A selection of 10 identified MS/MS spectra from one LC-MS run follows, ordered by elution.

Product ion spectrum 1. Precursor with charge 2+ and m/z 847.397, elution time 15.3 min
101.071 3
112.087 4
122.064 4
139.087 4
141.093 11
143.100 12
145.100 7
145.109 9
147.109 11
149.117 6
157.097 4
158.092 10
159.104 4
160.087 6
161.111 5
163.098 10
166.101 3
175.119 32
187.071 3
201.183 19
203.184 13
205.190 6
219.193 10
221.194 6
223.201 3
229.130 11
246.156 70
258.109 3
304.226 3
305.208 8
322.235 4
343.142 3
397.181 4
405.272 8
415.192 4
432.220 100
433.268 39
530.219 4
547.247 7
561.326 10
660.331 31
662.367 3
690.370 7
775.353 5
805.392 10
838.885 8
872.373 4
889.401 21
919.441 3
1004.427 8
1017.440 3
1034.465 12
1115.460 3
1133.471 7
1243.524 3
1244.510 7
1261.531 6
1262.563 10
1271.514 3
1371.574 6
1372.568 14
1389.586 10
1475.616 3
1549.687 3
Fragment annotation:
y1 175.119
y2 246.156
y4 432.220
y5 547.247
y6 660.331
y7 775.353
y8 889.401
y9 1004.427
y10 1133.471
y11 1261.531
b1 433.268
b2 561.326
b3 690.370
b4 805.392
b5 919.441
b6 1034.465
y1-17 158.092
y2-17 229.130
y4-17 415.192
y5-17 530.219
y8-17 872.373
y10-18 1115.460
y11-18 1243.524
y11-17 1244.510
b6-17 1017.440
a1 405.272
p-17(2+) 838.885
internal GE 187.071
internal QE 258.109
imm. Q 101.071
imm. R-17 112.087
Peptide: [iTRAQ8plex]-QQEDNDLDGEAR 0.99
Formula: C60[13C]7H108N21[15N]O29; Theoretical neutral mass: 1692.7858 Da; Share of listed intensity explained: 66%; Residues the ladder does not order: G9-E10

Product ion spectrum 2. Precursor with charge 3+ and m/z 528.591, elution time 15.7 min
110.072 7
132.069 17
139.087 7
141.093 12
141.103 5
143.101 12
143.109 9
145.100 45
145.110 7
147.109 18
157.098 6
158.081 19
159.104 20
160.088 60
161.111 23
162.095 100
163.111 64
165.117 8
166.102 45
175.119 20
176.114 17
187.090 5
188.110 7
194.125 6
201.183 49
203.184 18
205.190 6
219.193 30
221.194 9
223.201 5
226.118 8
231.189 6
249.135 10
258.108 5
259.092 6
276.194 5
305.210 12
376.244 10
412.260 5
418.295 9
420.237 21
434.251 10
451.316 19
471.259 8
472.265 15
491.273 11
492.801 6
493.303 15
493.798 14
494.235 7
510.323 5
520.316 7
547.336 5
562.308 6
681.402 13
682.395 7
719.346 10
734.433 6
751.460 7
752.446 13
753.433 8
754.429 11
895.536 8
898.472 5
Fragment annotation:
y1 175.119
y4 494.235
y6 719.346
b1 420.237
b2 491.273
b3 562.308
whole tag 305.210
Peptide: [iTRAQ8plex]-DAADSTPQFGDR 0.90
Formula: C59[13C]7H102N19[15N]O25; Theoretical neutral mass: 1582.7530 Da; Share of listed intensity explained: 9%; Residues the ladder does not order: D4-T6, P7-Q8, F9-D11

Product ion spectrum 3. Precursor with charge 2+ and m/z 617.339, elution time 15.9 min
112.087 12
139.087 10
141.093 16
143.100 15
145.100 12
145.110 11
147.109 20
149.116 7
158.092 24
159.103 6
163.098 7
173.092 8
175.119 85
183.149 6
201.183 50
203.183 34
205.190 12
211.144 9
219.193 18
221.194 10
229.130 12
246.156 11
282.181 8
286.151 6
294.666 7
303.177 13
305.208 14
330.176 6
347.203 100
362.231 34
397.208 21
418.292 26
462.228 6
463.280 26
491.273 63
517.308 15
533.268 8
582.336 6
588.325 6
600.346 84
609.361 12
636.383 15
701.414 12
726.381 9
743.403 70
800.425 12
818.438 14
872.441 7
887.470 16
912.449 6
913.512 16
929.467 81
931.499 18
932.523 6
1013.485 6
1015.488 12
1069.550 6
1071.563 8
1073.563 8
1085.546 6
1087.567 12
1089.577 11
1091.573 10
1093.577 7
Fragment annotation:
y1 175.119
y2 246.156
y3 347.203
y4 462.228
y5 533.268
y7 743.403
y8 872.441
b1 362.231
b2 491.273
b3 588.325
b4 701.414
b6 887.470
y1-17 158.092
y2-17 229.130
y3-17 330.176
y7-17 726.381
a2 463.280
internal TA 173.092
internal PL-28 183.149
internal PL 211.144
internal PLA 282.181
internal PLAD 397.208
imm. R-17 112.087
Peptide: [iTRAQ8plex]-GEPLADTAR 0.99
Formula: C45[13C]7H88N15[15N]O18; Theoretical neutral mass: 1232.6668 Da; Share of listed intensity explained: 46%; Residues the ladder does not order: none

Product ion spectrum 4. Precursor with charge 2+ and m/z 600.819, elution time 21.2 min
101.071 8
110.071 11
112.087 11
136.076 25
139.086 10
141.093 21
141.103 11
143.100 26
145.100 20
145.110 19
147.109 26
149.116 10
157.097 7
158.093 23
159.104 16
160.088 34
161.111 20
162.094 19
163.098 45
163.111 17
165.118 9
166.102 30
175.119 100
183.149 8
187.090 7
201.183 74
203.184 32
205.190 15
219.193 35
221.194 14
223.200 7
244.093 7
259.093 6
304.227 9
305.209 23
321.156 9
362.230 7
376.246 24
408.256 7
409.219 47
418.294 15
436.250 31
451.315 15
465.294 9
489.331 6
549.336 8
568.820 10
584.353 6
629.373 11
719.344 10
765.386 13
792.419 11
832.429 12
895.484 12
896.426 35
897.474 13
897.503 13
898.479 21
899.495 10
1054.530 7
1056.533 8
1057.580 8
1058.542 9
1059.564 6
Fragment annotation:
y1 175.119
y3 409.219
y6 765.386
b1 436.250
b2 549.336
b4 792.419
y1-17 158.093
y2-17 321.156
a1 408.256
imm. Q 101.071
imm. R-17 112.087
imm. Y 136.076
whole tag 305.209
Peptide: [iTRAQ8plex]-MIQDAYR 0.90
Formula: C45[13C]7H85N14[15N]O15S; Theoretical neutral mass: 1199.6275 Da; Share of listed intensity explained: 27%; Residues the ladder does not order: Q3-D4, A5-Y6

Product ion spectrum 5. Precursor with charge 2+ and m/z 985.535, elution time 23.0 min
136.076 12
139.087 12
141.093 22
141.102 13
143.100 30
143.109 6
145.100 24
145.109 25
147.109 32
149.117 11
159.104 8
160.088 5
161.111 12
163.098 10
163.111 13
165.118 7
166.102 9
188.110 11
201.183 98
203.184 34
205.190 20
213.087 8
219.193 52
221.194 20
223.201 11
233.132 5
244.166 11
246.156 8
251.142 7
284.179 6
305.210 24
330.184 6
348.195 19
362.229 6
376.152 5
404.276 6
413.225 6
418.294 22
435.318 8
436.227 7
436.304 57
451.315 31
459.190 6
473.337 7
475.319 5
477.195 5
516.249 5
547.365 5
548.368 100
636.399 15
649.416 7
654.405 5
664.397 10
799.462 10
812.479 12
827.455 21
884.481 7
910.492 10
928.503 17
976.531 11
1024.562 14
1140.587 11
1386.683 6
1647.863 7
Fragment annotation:
y1 451.315
y2 548.368
y3 649.416
y4 812.479
y6 1024.562
b1 418.294
b3-18 664.397
b4-18 827.455
b5-18 928.503
b7-18 1140.587
a3 654.405
p-18(2+) 976.531
internal YTPD 477.195
imm. Y 136.076
whole tag 305.210
Peptide: [iTRAQ8plex]-LTYYTPDYTPK[iTRAQ8plex] 0.99
Formula: C79[13C]14H140N18[15N]2O26; Theoretical neutral mass: 1969.0658 Da; Share of listed intensity explained: 29%; Residues the ladder does not order: T2-T5, P6-D7

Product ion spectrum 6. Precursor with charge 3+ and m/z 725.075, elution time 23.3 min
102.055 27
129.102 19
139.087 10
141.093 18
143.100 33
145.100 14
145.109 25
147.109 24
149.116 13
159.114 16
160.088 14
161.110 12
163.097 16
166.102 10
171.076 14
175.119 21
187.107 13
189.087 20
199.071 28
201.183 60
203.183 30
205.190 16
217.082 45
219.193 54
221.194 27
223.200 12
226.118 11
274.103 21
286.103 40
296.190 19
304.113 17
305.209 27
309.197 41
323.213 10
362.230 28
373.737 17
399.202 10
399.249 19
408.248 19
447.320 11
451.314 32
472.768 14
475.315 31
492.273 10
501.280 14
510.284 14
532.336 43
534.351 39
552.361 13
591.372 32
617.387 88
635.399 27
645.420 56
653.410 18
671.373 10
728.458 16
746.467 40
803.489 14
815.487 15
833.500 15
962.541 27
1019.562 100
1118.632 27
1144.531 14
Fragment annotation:
y1 451.314
y2 552.361
y3 653.410
b1 362.230
b2 475.315
b3 532.336
b4 645.420
b5 746.467
b6 833.500
b7 962.541
b8 1019.562
b9 1118.632
y2-18 534.351
y3-18 635.399
b5-18 728.458
b6-18 815.487
a2 447.320
internal SEG 274.103
internal SES-18 286.103
internal SES 304.113
imm. E 102.055
whole tag 305.209
Peptide: [iTRAQ8plex]-GLGLTSEGVSESVTTK[iTRAQ8plex] 0.99
Formula: C79[13C]14H161N23[15N]2O33; Theoretical neutral mass: 2172.2099 Da; Share of listed intensity explained: 42%; Residues the ladder does not order: S10-V13

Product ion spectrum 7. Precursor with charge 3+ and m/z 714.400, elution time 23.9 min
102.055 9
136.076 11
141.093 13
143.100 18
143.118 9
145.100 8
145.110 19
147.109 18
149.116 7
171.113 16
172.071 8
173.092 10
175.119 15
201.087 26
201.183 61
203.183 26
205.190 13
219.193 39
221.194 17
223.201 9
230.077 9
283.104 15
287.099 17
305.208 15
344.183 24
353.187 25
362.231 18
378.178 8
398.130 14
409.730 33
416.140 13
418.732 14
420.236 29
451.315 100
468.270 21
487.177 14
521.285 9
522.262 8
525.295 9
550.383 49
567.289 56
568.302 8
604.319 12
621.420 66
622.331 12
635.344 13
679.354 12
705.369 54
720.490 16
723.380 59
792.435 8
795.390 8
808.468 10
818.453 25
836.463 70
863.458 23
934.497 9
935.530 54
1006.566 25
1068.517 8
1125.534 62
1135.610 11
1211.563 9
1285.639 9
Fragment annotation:
y1 451.315
y2 550.383
y3 621.420
y4 720.490
b1 420.236
b2 521.285
b3 622.331
b4 723.380
b5 836.463
b6 935.530
b7 1006.566
b8 1135.610
b3-18 604.319
b4-18 705.369
b5-18 818.453
a5 808.468
internal VA-28 143.118
internal VA 171.113
internal GN 172.071
internal AE-28 173.092
internal AE 201.087
internal ND 230.077
internal GND 287.099
internal EGND 416.140
imm. E 102.055
whole tag 305.208
Peptide: [iTRAQ8plex]-DTTTIVAEGNDVAVK[iTRAQ8plex] 0.99
Formula: C78[13C]14H157N23[15N]2O32; Theoretical neutral mass: 2140.1837 Da; Share of listed intensity explained: 51%; Residues the ladder does not order: G9-D11
Probably co-isolated: [iTRAQ8plex]-GC[Carbamidomethyl]LIDATYGR, 2+, precursor 715.37. Ions: y1 175.119, b2 522.262, y5 567.289, b3 635.344, y7 795.390, b5 863.458, b6 934.497

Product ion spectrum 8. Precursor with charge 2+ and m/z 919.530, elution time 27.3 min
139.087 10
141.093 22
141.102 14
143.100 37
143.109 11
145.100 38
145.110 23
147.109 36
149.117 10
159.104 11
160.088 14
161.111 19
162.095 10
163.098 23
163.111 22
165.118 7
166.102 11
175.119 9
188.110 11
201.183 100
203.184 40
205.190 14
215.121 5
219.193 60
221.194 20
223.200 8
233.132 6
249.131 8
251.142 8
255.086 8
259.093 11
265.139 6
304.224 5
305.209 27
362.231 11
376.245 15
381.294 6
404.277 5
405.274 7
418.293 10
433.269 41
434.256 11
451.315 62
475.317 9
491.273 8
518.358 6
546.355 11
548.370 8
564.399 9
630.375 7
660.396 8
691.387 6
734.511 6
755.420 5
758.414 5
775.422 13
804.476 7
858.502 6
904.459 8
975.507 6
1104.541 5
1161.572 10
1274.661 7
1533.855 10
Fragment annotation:
y1 451.315
y2 564.399
y4 734.511
b1 433.269
b2 546.355
b3 660.396
b4 775.422
b5 904.459
b6 975.507
b7 1104.541
b8 1161.572
b9 1274.661
a1 405.274
a2 518.358
whole tag 305.209
Peptide: [iTRAQ8plex]-QLNDEAEGLLK[iTRAQ8plex] 0.90
Formula: C66[13C]14H136N20[15N]2O26; Theoretical neutral mass: 1837.0407 Da; Share of listed intensity explained: 23%; Residues the ladder does not order: none

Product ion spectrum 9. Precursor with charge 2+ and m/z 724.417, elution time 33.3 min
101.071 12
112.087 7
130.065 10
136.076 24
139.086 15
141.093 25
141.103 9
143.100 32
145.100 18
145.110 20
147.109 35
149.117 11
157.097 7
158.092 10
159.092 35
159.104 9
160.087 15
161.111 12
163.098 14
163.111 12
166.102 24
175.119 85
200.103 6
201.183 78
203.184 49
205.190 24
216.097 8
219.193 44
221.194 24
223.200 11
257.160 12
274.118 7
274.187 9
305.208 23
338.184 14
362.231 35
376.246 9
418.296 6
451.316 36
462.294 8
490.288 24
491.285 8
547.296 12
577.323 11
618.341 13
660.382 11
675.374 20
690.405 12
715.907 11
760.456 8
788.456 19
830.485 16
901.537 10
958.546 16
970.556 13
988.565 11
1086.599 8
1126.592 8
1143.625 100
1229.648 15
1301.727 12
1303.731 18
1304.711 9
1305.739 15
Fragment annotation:
y1 175.119
y2 274.187
y4 547.296
y5 660.382
y7 830.485
y8 958.546
y9 1086.599
b1 362.231
b2 490.288
b3 618.341
b4 675.374
b5 788.456
b6 901.537
b7 988.565
y1-17 158.092
y2-17 257.160
b7-18 970.556
a2 462.294
a5 760.456
p-17(2+) 715.907
imm. Q 101.071
imm. R-17 112.087
imm. W 159.092
Peptide: [iTRAQ8plex]-GQQGLLSWVR 0.99
Formula: C58[13C]7H106N19[15N]O17; Theoretical neutral mass: 1446.8250 Da; Share of listed intensity explained: 32%; Residues the ladder does not order: none

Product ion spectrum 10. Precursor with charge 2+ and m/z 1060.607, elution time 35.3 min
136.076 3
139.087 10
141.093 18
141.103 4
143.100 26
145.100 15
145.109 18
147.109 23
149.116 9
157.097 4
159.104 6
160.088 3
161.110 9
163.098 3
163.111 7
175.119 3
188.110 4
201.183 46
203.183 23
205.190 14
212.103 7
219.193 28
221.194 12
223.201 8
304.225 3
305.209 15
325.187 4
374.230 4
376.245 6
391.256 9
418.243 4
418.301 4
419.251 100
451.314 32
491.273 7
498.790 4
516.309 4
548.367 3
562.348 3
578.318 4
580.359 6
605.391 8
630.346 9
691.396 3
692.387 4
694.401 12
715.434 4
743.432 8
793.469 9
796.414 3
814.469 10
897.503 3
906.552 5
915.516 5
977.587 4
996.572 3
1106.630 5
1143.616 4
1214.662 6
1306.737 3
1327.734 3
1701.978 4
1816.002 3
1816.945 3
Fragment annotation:
y1 451.314
y2 580.359
y3 694.401
y4 793.469
y5 906.552
y6 977.587
y7 1106.630
y9 1306.737
y13 1701.978
b1 419.251
b2 516.309
b3 630.346
b4 743.432
b5 814.469
b6 915.516
b8 1143.616
b9 1214.662
b10 1327.734
y2-18 562.348
b6-18 897.503
b7-18 996.572
a1 391.256
a4 715.434
internal PNL 325.187
whole tag 305.209
Peptide: [iTRAQ8plex]-NPNLATVEAIVNEK[iTRAQ8plex] 0.99
Formula: C79[13C]14H158N24[15N]2O29; Theoretical neutral mass: 2119.2098 Da; Share of listed intensity explained: 42%; Residues the ladder does not order: none

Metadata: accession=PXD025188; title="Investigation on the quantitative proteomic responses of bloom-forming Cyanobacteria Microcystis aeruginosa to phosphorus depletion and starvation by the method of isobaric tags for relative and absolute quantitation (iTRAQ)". Biological source: Microcystis aeruginosa. Enzymatic digestion was performed using trypsin. Instrument and fragmentation method: Q Exactive HF, HCD.